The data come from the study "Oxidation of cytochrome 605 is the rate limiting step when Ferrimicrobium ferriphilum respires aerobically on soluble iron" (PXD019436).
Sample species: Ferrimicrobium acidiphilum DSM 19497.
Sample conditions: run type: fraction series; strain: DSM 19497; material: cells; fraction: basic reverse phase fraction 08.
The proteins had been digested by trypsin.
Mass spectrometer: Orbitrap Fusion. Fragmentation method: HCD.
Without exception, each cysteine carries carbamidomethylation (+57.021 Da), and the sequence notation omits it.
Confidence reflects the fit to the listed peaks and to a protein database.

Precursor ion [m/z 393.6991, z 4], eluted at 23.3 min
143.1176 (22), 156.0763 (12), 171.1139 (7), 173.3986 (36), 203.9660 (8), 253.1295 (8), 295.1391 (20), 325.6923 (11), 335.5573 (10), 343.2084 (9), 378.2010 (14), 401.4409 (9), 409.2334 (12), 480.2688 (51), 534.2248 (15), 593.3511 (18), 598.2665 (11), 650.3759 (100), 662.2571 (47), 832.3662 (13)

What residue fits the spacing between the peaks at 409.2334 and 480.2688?
The residue matching the gap of 71.0354 is alanine (A), residue mass 71.0371.

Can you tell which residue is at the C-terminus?
H, histidine.

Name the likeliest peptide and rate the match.
FDRDM(ox)AGLGLARPH [high, 99%]

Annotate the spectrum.
- 156.0763: y1
- 253.1295: y2
- 409.2334: y3
- 480.2688: y4
- 593.3511: y5
- 650.3759: y6
- 325.6923: y6++
- 534.2248: b4
- 143.1176: internal-GL-CO
- 171.1139: internal-GL